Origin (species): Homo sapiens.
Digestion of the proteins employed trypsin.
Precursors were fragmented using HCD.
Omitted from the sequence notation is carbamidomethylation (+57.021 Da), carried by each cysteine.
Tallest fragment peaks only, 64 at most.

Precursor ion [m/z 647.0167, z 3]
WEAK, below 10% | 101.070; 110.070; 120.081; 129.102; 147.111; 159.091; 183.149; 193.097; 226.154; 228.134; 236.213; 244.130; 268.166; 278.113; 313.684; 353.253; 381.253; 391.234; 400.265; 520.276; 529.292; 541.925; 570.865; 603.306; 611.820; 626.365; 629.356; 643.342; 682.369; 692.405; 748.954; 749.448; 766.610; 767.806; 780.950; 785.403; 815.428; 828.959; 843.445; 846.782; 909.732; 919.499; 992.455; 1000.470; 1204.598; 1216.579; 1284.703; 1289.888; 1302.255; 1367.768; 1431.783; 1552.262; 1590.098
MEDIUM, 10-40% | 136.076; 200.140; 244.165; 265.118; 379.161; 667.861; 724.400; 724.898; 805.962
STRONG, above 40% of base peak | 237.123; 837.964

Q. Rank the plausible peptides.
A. TYNIILRGIDM[Oxidation]IEFPK (confidence 0.99)

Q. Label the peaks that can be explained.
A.
147.111: y1
244.165: y2
391.234: y3
520.276: y4
667.861: y11^2
724.400: y12^2
780.950: y13^2
837.964: y14^2
919.499: y15^2
265.118: b2
379.161: b3
129.102: y1-H2O
226.154: y2-H2O
1204.598: y10-NH3
692.405: y12-CH4SO^2
805.962: y14-CH4SO^2
828.959: y14-H2O^2
237.123: a2
200.140: int NI-CO
228.134: int NI
278.113: int YN
120.081: imm F
136.076: imm Y
724.898: y12^2 iso1

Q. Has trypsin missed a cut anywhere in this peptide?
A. The missed-cleavage count is 1, with no cut after R7.

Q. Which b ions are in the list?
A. b2 and b3.

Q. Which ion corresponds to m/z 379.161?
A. At m/z 379.161 the ion is b3, which denotes the first 3 residues (TYN), charge 1+.